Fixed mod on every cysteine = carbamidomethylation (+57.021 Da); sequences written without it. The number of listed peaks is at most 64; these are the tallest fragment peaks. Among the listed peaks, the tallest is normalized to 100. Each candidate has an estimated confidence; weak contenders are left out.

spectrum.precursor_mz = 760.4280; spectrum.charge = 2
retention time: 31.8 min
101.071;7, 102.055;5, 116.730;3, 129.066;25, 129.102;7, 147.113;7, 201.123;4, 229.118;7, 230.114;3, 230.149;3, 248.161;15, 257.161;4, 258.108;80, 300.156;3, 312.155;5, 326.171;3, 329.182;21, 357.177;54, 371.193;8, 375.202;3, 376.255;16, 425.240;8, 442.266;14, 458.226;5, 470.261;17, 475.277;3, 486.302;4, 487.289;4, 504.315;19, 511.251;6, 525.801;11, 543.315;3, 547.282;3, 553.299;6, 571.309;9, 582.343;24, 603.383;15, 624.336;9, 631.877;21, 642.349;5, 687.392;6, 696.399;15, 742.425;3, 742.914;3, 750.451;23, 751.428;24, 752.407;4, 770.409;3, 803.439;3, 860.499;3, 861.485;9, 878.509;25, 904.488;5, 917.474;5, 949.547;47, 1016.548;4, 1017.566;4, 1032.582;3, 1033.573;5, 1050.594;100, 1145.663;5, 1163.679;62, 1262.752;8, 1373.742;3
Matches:
* GAEVLTAQFVQKTK - near certain, 99%
PTMs: none; Formula: C68H114N18O21; Calculated mass: 1518.8406 Da; Explained intensity: 92%; Bond coverage: 12 of 13; Order not shown by the fragments: G1-A2
Fragment annotation: 101.071 (a2), 102.055 (imm. E), 129.066 (b2), 129.102 (y1-H2O), 147.113 (y1), 201.123 (EV-CO internal), 229.118 (EV internal), 230.114 (a3), 230.149 (y2-H2O), 248.161 (y2), 257.161 (QK internal), 258.108 (b3), 300.156 (AEV internal), 329.182 (a4), 357.177 (b4), 375.202 (QFV internal), 376.255 (y3), 442.266 (a5), 470.261 (b5), 475.277 (y8++), 486.302 (y4-H2O), 487.289 (y4-NH3), 504.315 (y4), 525.801 (y9++), 543.315 (a6), 553.299 (b6-H2O), 571.309 (b6), 582.343 (y10++), 603.383 (y5), 624.336 (b7-H2O), 631.877 (y11++), 642.349 (b7), 696.399 (y12++), 750.451 (y6), 751.428 (precursor-H2O++), 770.409 (b8), 860.499 (y7-H2O), 861.485 (y7-NH3), 878.509 (y7), 917.474 (b9), 949.547 (y8), 1016.548 (b10), 1017.566 (b10 13C), 1032.582 (y9-H2O), 1033.573 (y9-NH3), 1050.594 (y9), 1145.663 (y10-H2O), 1163.679 (y10), 1262.752 (y11), 1373.742 (b13)

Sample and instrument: Sample details: run type: standard; material: synthetic tryptic peptide pool. Note that the data were acquired on Orbitrap Fusion ETD with HCD fragmentation. Source: synthetic peptides.